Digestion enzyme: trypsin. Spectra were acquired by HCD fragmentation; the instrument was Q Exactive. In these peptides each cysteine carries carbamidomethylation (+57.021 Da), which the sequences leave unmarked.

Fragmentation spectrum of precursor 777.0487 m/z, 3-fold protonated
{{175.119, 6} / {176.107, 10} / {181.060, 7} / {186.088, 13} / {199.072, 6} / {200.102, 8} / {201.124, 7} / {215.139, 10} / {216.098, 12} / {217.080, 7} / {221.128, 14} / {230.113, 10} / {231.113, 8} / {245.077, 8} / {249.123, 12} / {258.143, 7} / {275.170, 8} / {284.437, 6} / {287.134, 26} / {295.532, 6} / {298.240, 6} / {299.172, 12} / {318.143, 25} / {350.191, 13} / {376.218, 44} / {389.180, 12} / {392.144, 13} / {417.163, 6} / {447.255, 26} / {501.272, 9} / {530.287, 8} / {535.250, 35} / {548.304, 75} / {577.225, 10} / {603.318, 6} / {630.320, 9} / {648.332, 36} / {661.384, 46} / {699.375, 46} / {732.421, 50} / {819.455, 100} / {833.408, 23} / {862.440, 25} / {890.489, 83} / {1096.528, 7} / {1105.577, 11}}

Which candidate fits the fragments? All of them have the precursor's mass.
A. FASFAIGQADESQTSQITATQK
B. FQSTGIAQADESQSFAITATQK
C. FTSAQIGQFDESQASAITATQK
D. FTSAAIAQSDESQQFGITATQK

C, sequence FTSAQIGQFDESQASAITATQK. How many b and y ions does each candidate match? 6 for A, 7 for B, 13 for C and 6 for D.

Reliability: 99%
Fragment assignments: int GQ at 186.088 | int ES-H2O at 199.072 | int AQ at 200.102 | int IT at 215.139 | int SQ at 216.098 | int ES at 217.080 | a2 at 221.128 | int TQ at 230.113 | b2-H2O at 231.113 | int DE at 245.077 | b2 at 249.123 | y2-NH3 at 258.143 | y2 at 275.170 | int SAQ at 287.134 | int QIG at 299.172 | b3-H2O at 318.143 | y3 at 376.218 | b4-H2O at 389.180 | int FDE at 392.144 | y4 at 447.255 | y5-H2O at 530.287 | b5 at 535.250 | y5 at 548.304 | b6-H2O at 630.320 | b6 at 648.332 | y6 at 661.384 | y7 at 732.421 | y8 at 819.455 | b8 at 833.408 | y9 at 890.489 | y11 at 1105.577